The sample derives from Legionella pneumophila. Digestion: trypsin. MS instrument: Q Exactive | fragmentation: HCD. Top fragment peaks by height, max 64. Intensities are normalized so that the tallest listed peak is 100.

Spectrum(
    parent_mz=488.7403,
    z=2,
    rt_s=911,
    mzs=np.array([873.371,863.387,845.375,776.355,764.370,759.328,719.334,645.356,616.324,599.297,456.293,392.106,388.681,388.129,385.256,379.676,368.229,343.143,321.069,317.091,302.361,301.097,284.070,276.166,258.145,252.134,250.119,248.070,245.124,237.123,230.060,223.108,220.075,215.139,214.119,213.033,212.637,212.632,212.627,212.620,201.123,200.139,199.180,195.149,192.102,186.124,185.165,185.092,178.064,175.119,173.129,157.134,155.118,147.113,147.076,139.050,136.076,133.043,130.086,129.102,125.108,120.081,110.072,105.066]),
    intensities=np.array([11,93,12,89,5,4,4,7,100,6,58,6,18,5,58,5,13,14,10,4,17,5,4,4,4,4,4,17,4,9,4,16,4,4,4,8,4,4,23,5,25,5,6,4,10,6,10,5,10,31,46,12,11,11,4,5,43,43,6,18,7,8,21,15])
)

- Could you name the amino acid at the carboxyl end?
  Arginine [R].

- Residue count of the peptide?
  Its length is 8 residues.

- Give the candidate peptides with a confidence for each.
  LSC[+57.0215]C[+57.0215]APLR
Certainty: 0.99
Alternative assignments: -

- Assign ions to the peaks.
  * 616.324 = y5
* 863.387 = y7
* 776.355 = y6
* 385.256 = y3
* 456.293 = y4
* 173.129 = a2
* 133.043 = imm. C(cam)
* 175.119 = y1
* 201.123 = b2
* 388.681 = y6++
* 248.070 = int SC[+57.0215]
* 343.143 = b3-H2O
* 368.229 = y3-NH3
* 845.375 = y7-H2O
* 321.069 = int C[+57.0215]C[+57.0215]
* 392.106 = int C[+57.0215]C[+57.0215]A
* 599.297 = y5-NH3
* 230.060 = int SC[+57.0215]-H2O
* 220.075 = int SC[+57.0215]-CO
* 759.328 = y6-NH3